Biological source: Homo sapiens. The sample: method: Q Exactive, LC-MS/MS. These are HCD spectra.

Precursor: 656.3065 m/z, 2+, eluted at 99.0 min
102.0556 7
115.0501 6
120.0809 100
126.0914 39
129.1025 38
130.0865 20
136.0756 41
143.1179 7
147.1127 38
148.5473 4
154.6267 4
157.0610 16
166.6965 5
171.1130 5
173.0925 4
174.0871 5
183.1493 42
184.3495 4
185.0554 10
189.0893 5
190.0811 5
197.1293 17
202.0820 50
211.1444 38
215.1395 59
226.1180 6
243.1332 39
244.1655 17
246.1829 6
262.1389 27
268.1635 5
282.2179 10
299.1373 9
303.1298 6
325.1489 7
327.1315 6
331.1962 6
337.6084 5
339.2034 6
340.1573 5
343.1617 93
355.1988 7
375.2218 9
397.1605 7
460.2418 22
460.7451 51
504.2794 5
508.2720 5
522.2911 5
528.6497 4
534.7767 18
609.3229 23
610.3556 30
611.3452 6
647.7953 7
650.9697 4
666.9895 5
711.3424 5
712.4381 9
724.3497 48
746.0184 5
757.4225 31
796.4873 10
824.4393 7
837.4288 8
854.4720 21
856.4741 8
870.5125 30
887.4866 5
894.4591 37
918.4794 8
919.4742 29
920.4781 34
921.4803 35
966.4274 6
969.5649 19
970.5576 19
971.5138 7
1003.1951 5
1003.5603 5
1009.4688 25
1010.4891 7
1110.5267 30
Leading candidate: SNTDGIDSFLDK (99%)
Modifications: none | Elemental formula: C55H86N14O23 | Theoretical neutral mass: 1310.5990 Da | Intensity explained: 31% | Bond coverage: 10 of 11 | Protein: Long-chain fatty acid transport protein 2 (SLC27A2, O14975) | Residues: 186-197 | Protein's organism: Homo sapiens | Stretches of unproven order: S1-N2
Fragment assignments: 147.11 is y1; 262.14 is y2; 375.22 is y3; 522.29 is y4; 609.32 is y5; 724.35 is y6; 837.43 is y7; 894.46 is y8; 1110.53 is y10; 202.08 is b2; 303.13 is b3; 129.10 is y1-H2O; 130.09 is y1-NH3; 504.28 is y4-H2O; 185.06 is b2-NH3; 174.09 is a2; 647.80 is precursor-NH3(2+); 120.08 is imm(F)